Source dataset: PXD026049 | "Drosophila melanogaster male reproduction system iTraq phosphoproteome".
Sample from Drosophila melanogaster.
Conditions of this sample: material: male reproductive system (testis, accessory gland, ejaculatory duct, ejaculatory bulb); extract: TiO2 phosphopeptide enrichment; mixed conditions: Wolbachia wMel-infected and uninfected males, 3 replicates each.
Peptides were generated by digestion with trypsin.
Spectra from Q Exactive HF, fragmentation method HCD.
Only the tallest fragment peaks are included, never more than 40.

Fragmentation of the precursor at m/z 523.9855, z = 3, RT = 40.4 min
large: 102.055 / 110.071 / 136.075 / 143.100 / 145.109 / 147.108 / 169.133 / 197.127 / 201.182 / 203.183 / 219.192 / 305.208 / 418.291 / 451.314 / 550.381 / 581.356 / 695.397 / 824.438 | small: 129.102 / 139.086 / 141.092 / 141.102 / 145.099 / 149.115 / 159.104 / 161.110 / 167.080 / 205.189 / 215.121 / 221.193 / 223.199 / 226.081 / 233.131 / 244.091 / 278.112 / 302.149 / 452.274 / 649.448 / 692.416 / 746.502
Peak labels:
102.055 → immonium E
136.075 → immonium Y
305.208 → tag ion
418.291 → b1
451.314 → y1
550.381 → y2
581.356 → b2
649.448 → y3
695.397 → b3
746.502 → y4
824.438 → b4
Match: (+304.21)-LYNEPVVK(+304.21) (prob. 0.99)
Elemental formula: C59[13C]14H120N16[15N]2O19; Error: -2.6 ppm; Share of listed intensity explained: 45%; Cleavages seen: 7 of 7; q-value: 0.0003; Taxon: Drosophila melanogaster; Observed mass: 1568.935 Da; Order taken from the database: none